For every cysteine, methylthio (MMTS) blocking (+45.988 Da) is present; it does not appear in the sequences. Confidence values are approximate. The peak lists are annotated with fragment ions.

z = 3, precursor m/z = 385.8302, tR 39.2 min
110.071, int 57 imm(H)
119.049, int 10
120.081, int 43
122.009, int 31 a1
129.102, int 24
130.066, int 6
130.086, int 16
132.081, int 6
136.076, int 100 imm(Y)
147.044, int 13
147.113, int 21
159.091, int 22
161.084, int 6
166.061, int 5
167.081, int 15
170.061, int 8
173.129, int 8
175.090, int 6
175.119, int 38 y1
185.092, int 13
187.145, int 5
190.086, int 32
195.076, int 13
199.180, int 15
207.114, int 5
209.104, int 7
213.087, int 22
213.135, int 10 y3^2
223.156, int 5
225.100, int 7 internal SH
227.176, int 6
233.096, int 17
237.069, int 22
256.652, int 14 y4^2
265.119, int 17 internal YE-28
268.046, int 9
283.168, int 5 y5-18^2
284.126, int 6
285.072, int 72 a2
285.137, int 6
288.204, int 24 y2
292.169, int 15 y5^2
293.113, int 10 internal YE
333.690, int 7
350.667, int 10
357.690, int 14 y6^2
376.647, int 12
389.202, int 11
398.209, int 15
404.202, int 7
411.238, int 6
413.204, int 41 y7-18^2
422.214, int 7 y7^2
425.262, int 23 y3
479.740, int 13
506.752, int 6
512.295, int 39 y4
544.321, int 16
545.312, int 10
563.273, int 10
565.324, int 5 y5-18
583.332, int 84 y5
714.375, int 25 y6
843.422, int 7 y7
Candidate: CYEMASHLR
How sure: secure
Other contenders: none
Mods: only the fixed ones
Elemental formula: C47H74N14O14S3
Precursor mass error: +1.4 ppm
Matched intensity: 56%
Bonds covered: 7 of 8
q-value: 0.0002
Protein's organism: Rattus norvegicus
Precursor neutral mass: 1154.469 Da
Residues whose order the peaks leave open: C1-Y2

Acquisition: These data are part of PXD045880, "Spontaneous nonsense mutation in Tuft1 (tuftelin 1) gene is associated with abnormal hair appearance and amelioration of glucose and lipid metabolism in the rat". The sample originates from Rattus norvegicus. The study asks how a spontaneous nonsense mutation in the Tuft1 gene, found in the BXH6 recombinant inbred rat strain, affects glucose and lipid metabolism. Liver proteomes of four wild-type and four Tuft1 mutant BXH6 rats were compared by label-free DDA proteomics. The proteins underwent trypsin digestion. Data were collected with HCD fragmentation on Orbitrap Exploris 480.